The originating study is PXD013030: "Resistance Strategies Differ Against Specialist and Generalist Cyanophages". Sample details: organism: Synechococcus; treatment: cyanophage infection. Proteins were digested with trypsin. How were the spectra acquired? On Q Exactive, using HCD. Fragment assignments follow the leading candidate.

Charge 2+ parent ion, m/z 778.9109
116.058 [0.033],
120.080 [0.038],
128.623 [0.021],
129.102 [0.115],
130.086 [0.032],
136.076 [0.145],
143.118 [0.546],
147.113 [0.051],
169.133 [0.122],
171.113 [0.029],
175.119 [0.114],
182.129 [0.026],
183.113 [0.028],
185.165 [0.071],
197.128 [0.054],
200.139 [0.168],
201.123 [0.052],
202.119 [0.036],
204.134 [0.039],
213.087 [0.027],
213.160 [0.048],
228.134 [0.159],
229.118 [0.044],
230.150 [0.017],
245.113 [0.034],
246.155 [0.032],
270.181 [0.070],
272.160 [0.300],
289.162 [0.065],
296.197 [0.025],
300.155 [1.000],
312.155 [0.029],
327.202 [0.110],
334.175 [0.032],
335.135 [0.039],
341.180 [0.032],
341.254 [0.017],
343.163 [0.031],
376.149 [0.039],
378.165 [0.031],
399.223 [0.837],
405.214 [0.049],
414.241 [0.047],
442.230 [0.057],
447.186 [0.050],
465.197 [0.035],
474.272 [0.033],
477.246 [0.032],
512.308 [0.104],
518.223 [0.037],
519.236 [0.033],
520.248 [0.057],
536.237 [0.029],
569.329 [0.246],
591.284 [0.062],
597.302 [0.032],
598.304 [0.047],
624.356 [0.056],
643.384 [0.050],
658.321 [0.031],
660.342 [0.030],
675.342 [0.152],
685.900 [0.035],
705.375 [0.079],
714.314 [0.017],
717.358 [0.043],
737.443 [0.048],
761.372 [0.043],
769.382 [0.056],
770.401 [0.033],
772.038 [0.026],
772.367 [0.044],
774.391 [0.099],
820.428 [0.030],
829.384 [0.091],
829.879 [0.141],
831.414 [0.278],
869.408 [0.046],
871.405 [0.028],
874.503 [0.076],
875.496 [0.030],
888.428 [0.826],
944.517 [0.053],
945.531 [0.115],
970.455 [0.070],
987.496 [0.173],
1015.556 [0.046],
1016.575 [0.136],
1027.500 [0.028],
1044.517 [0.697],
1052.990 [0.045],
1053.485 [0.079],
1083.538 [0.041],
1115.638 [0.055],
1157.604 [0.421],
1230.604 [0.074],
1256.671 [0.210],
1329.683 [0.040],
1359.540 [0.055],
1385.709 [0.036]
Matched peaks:
120.080  immonium F
129.102  y(1)-H2O
130.086  y(1)-NH3
147.113  y(1)
200.139  a(2)
228.134  b(2)
327.202  b(3)
474.272  b(4)
770.401  parent-NH3 2+
869.408  y(8)
970.455  y(9)
1083.538  y(10)
1230.604  y(11)
1329.683  y(12)
Putative peptide: (cam)-AVVFITGVDEHGQK
Assignment confidence: 0.30
Also possible: none close
Measured neutral mass: 1555.807 Da